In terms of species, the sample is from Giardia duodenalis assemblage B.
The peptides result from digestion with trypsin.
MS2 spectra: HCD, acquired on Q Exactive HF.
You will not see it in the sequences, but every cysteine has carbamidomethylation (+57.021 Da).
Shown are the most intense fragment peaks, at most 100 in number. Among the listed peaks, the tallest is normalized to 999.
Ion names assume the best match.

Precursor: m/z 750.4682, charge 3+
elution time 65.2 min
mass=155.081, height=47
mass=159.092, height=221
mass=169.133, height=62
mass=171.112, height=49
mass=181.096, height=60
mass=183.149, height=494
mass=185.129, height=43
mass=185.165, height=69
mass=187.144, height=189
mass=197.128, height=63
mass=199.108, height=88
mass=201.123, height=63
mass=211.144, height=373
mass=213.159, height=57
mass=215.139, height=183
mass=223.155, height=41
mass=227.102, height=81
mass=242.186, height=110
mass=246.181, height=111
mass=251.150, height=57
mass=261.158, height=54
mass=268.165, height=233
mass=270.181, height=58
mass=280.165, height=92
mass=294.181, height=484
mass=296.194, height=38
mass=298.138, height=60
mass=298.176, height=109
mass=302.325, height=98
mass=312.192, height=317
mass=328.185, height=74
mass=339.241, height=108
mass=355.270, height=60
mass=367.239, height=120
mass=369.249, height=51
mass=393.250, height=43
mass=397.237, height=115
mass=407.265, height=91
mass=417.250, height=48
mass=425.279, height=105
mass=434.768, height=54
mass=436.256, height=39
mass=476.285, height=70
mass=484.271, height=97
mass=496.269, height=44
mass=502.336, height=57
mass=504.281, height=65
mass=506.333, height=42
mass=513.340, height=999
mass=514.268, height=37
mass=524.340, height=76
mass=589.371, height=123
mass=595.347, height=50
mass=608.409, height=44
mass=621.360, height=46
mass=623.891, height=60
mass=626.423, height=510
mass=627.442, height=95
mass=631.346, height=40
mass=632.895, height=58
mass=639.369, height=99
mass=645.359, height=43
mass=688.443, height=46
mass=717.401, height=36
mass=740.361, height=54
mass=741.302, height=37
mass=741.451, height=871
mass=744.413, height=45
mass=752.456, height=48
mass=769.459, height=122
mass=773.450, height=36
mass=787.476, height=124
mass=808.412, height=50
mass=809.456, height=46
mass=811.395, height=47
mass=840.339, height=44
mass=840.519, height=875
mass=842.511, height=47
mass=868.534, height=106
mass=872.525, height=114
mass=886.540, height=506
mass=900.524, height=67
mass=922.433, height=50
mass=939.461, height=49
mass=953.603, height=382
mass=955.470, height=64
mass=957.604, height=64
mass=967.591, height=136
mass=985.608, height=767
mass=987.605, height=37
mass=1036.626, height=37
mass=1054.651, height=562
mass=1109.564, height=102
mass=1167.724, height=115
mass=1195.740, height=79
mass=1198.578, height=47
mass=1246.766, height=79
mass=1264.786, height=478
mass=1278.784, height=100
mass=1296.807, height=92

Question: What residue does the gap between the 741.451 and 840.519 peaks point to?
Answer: The residue mass of valine (V) is 99.068, which matches the gap of 99.068.

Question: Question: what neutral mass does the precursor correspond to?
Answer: Neutral mass = 3 × (m/z − 1.00728) = 2248.383 Da.

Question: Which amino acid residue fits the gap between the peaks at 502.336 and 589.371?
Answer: Here the gap is 87.035, a match for serine (S) with its residue mass of 87.032.

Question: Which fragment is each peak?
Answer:
int. PG	155.081
b3-H2O^2+	169.133
int. GL	171.112
int. PT-H2O	181.096
int. PL-CO	183.149
int. LV-CO	185.165
int. LT-CO	187.144
int. VP	197.128
int. PT	199.108
int. TV	201.123
int. PL	211.144
int. LV	213.159
int. LT	215.139
b2	242.186
y2	246.181
int. LF	261.158
int. LPG	268.165
int. GLV	270.181
int. PTV-H2O	280.165
int. PLT-H2O	294.181
int. VVP	296.194
int. PTV	298.176
int. PLT	312.192
int. LVD	328.185
b3	355.270
int. PLTL	425.279
b8-H2O^2+	434.768
int. KLFS	476.285
b4	502.336
y5	513.340
int. PLTLV	524.340
b5	589.371
y12-H2O^2+	623.891
y6	626.423
y12^2+	632.895
int. PLTLVD	639.369
y7	741.451
b7-H2O	769.459
b7	787.476
y8	840.519
b8-H2O	868.534
b8	886.540
y9	953.603
b9-H2O	967.591
b9	985.608
y10	1054.651
y11	1167.724
b11	1195.740
y12-H2O	1246.766
y12	1264.786
b12-H2O	1278.784

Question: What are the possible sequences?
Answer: LKLFSPTVVPLTLVDLPGLVK
Posterior probability: 0.99

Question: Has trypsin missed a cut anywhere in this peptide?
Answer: 1, located after K2.

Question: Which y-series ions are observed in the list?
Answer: y2, y5, y6, y7, y8, y9, y10, y11 and y12.